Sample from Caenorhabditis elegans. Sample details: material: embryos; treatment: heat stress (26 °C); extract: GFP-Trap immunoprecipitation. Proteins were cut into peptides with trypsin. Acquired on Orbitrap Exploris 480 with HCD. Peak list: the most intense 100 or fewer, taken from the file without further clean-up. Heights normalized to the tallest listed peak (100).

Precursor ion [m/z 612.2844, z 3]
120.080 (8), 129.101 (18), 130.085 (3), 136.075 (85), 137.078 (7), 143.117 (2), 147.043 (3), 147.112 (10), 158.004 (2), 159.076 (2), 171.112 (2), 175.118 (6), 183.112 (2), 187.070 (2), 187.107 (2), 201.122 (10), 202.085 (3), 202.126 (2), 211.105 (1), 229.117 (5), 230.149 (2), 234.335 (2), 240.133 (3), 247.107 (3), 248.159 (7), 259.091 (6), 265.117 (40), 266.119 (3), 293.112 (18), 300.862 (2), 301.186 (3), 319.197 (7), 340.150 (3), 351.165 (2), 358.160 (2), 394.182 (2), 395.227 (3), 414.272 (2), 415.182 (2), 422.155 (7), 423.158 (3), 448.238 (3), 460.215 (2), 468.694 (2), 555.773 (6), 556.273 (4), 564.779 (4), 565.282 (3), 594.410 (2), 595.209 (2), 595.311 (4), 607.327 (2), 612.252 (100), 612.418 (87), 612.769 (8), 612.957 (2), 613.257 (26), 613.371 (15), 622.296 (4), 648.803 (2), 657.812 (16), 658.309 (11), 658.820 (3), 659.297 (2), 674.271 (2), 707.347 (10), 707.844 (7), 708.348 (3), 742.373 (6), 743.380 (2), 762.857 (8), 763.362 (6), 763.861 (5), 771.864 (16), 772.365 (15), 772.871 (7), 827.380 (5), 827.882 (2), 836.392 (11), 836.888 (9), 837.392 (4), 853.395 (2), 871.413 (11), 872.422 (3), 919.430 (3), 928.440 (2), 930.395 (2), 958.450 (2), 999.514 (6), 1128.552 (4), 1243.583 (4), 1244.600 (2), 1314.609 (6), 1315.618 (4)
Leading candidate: YEEVADEKEFFEATK
Reliability: 0.99
Formula: C83H119N17O30
Calculated monoisotopic mass: 1833.8309 Da
Error: +0.3 ppm
Share of listed intensity explained: 61%
Bonds covered: 14 of 14
From protein: Thioredoxin domain-containing protein 9 (txdc-9, Q11183)
Position in protein: 68-82
Order not shown by the fragments: none
Fragment ions:
120.08 → imm. F
129.10 → y1-H2O
130.09 → y1-NH3
136.08 → imm. Y
137.08 → imm. Y iso1
143.12 → int VA-CO
147.11 → y1
159.08 → int AD-CO
171.11 → int VA
187.07 → int AD
201.12 → int EV-CO
202.13 → int EV-CO iso1
211.11 → int EV-H2O
229.12 → int EV
230.15 → y2-H2O
248.16 → y2
259.09 → int EE
265.12 → a2
266.12 → a2 iso1
293.11 → b2
301.19 → y3-H2O
319.20 → y3
340.15 → int EEV-H2O
358.16 → int EEV
415.18 → int EVAD
422.16 → b3
423.16 → b3 iso1
448.24 → y4
555.77 → y9-H2O++
556.27 → y9-H2O++ iso1
564.78 → y9++
565.28 → y9++ iso1
595.31 → y5
622.30 → y10++
648.80 → y11-H2O++
657.81 → y11++
658.31 → y11++ iso1
707.35 → y12++
707.84 → y12++ iso1
708.35 → y12++ iso2
742.37 → y6
743.38 → y6 iso1
762.86 → y13-H2O++
763.36 → y13-H2O++ iso1
763.86 → y13-H2O++ iso2
771.86 → y13++
772.37 → y13++ iso1
772.87 → y13++ iso2
827.38 → y14-H2O++
827.88 → y14-H2O++ iso1
836.39 → y14++
836.89 → y14++ iso1
837.39 → y14++ iso2
853.40 → y7-H2O
871.41 → y7
872.42 → y7 iso1
999.51 → y8
1128.55 → y9
1243.58 → y10
1314.61 → y11
1315.62 → y11 iso1